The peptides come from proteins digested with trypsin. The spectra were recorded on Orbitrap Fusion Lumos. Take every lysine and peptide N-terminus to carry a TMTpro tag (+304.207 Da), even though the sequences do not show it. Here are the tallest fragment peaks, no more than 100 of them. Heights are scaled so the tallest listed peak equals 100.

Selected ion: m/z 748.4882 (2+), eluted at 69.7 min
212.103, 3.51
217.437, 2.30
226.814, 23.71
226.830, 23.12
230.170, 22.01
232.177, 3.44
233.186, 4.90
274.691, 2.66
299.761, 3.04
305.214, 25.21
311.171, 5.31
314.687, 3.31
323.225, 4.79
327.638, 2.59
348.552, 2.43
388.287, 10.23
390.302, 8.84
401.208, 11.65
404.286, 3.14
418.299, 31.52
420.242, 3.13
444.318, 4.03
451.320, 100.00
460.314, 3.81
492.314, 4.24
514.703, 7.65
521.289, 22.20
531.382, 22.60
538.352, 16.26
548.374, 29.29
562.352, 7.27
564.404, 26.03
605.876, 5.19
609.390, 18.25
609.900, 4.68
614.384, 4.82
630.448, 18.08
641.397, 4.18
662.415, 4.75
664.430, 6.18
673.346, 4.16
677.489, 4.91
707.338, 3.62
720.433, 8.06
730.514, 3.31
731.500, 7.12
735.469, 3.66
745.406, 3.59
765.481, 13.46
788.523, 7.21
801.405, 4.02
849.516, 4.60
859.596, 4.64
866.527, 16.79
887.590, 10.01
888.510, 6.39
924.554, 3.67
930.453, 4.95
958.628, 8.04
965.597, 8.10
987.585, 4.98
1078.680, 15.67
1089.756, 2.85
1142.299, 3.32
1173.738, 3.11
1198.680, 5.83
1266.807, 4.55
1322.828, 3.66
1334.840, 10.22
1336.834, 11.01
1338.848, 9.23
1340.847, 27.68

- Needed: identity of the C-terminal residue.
  K = lysine.

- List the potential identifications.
  ILVTGVASK
How sure: 99%
Lower-ranked matches: none in contention

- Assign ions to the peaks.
  cleaved tag at 305.214, a1 at 390.302, b1 at 418.299, y1 at 451.320, b2 at 531.382, y2 at 538.352, y3 at 609.390, b3 at 630.448, b4 at 731.500, y5 at 765.481, b5 at 788.523, a6 at 859.596, y6 at 866.527, b6 at 887.590, b7 at 958.628, y7 at 965.597, y8 at 1078.680

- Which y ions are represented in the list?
  y1, y2, y3, y5, y6, y7 and y8.